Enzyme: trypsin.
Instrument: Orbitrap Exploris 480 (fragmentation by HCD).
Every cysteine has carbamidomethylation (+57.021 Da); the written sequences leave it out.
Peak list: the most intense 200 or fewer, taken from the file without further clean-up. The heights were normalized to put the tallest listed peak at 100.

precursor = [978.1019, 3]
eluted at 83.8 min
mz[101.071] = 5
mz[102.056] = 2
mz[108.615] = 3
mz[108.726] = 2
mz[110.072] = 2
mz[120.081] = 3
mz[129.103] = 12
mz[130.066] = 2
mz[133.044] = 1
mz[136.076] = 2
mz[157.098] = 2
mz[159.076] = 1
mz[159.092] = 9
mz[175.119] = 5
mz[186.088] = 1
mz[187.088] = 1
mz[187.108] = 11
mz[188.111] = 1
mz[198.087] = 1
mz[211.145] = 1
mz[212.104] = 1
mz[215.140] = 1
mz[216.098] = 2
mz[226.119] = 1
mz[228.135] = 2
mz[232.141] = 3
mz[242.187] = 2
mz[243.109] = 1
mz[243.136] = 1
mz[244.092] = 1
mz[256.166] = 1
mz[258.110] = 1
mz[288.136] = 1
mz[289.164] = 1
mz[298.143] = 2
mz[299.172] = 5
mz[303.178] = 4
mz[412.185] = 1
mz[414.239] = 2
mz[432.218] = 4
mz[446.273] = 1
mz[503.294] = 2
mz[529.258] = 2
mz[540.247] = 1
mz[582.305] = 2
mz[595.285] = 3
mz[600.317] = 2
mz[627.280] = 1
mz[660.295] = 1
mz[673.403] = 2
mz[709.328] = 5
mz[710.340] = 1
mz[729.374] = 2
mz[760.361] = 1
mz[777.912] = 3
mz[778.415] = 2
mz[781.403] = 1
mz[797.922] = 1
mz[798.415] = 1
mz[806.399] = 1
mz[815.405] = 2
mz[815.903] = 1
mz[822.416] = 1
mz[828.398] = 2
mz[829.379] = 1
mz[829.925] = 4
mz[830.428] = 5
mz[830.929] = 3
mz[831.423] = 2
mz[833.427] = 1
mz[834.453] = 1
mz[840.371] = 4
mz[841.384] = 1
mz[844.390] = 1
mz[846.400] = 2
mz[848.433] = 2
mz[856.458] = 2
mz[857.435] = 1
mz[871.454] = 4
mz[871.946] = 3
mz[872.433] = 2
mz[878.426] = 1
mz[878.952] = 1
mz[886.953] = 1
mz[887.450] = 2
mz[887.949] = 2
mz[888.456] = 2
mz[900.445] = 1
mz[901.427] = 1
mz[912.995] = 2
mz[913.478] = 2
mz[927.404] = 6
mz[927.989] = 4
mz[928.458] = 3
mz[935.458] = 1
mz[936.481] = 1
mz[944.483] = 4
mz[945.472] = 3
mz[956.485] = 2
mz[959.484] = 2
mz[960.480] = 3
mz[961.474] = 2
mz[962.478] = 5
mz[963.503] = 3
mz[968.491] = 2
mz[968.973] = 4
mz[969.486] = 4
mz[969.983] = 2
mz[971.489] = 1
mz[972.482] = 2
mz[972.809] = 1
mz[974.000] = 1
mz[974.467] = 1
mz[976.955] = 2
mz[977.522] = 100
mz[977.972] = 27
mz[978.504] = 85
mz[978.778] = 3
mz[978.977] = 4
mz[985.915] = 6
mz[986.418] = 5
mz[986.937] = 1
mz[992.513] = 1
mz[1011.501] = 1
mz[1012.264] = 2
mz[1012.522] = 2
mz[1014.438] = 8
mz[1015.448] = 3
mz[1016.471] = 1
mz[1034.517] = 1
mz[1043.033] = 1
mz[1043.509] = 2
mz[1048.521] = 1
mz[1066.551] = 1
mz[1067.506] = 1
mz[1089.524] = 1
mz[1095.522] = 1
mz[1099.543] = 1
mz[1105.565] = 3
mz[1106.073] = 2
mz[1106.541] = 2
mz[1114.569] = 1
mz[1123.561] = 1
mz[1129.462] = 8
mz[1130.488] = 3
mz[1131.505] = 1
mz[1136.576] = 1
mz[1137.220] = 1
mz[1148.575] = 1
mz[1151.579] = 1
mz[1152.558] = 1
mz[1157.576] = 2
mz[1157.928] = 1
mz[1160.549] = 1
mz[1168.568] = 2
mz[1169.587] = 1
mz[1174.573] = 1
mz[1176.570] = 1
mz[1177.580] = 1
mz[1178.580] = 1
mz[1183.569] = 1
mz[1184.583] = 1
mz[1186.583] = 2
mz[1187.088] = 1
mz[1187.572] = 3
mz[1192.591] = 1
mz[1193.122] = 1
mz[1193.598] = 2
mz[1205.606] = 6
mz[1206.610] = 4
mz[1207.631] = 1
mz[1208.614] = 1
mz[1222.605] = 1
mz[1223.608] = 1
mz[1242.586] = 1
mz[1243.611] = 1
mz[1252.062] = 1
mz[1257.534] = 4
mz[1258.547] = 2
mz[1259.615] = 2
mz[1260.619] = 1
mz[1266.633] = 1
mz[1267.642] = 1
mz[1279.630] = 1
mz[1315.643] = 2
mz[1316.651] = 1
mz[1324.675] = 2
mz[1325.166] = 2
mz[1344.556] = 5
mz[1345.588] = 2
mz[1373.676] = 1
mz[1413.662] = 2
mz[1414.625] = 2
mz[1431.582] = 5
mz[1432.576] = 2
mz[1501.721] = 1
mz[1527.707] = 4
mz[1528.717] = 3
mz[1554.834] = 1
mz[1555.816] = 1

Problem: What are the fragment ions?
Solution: 101.07 is imm. Q, 102.06 is imm. E, 120.08 is imm. F, 129.10 is a(2)+, 136.08 is imm. Y, 157.10 is b(2)+, 159.08 is internal GT, 159.09 is imm. W, 175.12 is y(1)+, 198.09 is internal TN-H2O, 212.10 is internal NP, 216.10 is internal TN, 232.14 is y(2)+, 243.11 is internal NQ, 244.09 is internal EN, 256.17 is b(3)+, 258.11 is internal EAG, 288.14 is internal TW, 298.14 is y(5)++, 303.18 is y(3)+, 412.19 is internal NPAE, 414.24 is b(5)+, 432.22 is y(4)+, 540.25 is internal PAENQ, 582.31 is b(6)-H2O+, 595.29 is y(5)+, 600.32 is b(6)+, 627.28 is internal PAENQS, 709.33 is y(6)+, 729.37 is b(7)-H2O+, 830.43 is b(8)-H2O+, 840.37 is y(7)+, 848.43 is b(8)+, 927.40 is y(8)+, 962.48 is b(9)+, 985.92 is y(18)++, 986.42 is y(18)++ isotope, 1014.44 is y(9)+, 1015.45 is y(9)+ isotope, 1129.46 is y(10)+, 1242.59 is b(12)-NH3+, 1257.53 is y(11)+, 1258.55 is y(11)+ isotope, 1259.62 is b(12)+, 1260.62 is b(12)+ isotope, 1344.56 is y(12)+, 1431.58 is y(13)+, 1432.58 is y(13)+ isotope, 1501.72 is b(14)+

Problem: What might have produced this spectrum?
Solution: GVVGTWFTNPAENQSSQDSSMNYEAGR [confident]

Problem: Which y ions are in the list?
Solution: y1, y2, y3, y4, y5, y6, y7, y8, y9, y10, y11, y12, y13 and y18.

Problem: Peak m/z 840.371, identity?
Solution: What appears at m/z 840.371 is y(7)+, namely the last 7 residues (MNYEAGR), charge 1+.